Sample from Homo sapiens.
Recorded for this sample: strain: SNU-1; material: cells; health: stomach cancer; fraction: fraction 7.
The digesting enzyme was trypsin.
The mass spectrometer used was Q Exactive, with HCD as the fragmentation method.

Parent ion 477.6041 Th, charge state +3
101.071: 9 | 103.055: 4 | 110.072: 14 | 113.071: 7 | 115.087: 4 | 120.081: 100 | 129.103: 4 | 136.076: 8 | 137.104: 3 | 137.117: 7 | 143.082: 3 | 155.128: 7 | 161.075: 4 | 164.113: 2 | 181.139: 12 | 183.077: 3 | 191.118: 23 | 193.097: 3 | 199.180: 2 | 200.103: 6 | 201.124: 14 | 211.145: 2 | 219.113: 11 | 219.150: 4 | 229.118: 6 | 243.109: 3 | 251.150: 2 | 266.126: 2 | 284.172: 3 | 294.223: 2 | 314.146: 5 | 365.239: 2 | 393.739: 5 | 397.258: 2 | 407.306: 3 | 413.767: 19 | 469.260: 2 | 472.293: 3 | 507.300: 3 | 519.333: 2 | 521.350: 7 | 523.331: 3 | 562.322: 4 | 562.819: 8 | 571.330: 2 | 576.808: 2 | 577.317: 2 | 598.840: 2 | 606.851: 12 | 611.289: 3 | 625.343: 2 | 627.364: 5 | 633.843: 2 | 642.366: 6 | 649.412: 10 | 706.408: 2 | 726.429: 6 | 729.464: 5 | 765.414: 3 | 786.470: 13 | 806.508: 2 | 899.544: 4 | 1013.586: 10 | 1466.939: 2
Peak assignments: 101.071: imm(Q); 110.072: imm(H); 115.087: internal-AA-CO; 120.081: imm(F); 143.082: internal-AA; 164.113: y1-NH3; 181.139: y1; 191.118: a2; 200.103: internal-AQ; 219.113: b2; 243.109: internal-QN; 251.150: internal-LH; 266.126: internal-HQ; 294.223: y2; 314.146: internal-AQN; 393.739: y6^2; 407.306: y3; 507.300: y8^2; 521.350: y4; 562.819: y9-NH3^2; 571.330: y9^2; 606.851: y10^2; 633.843: y11-NH3^2; 642.366: y11^2; 649.412: y5; 786.470: y6; 899.544: y7; 1013.586: y8
Shortlist:
  FAAQNLHQNLIR[Label:13C(6)] (0.99)
Modifications: a heavy SILAC label on R12; Molecular formula: C57[13C]6H101N21O17; Monoisotopic mass: 1429.7886 Da; Mass error: +1.3 ppm; Intensity explained: 64%; Bond coverage: 11 of 11; Source protein: Integrin-linked kinase-associated serine/threonine phosphatase 2C (ILKAP, Q9H0C8); Residues: 162-173; Protein's organism: Homo sapiens; Residues the ladder does not order: none